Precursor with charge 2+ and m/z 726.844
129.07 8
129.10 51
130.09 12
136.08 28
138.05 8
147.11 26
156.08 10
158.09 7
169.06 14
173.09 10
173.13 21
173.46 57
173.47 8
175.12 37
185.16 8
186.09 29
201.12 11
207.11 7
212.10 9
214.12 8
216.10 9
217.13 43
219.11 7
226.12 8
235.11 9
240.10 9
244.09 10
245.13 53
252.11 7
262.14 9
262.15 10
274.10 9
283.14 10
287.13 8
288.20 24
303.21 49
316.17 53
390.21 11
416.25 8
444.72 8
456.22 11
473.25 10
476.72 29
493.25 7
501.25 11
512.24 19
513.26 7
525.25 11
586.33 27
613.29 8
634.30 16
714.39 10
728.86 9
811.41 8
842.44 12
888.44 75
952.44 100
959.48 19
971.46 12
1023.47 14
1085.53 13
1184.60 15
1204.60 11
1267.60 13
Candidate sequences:
- GQPFAPGANPM[Oxidation]HGR, strong, 90%
Molecular formula: C62H93N21O18S
Calculated mass: 1451.6728 Da
Explained intensity: 40%
Stretches of unproven order: G1-Q2, P6-N9, P10-G13
Peaks accounted for: 158.09 = a2, 169.06 = b2-NH3, 175.12 = y1, 186.09 = b2, 226.12 = internal-APG, 283.14 = b3, 316.17 = internal-PFA, 444.72 = y9-CH4SO++, 473.25 = a5, 476.72 = y9++, 501.25 = b5, 512.24 = y10++, 613.29 = y5, 634.30 = y12++, 888.44 = y9-CH4SO, 952.44 = y9, 959.48 = y10-CH4SO, 1023.47 = y10, 1267.60 = y12

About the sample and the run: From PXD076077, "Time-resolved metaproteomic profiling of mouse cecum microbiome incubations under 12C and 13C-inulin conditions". Proteins were digested with trypsin. Instrument: Orbitrap Fusion; fragmentation: HCD.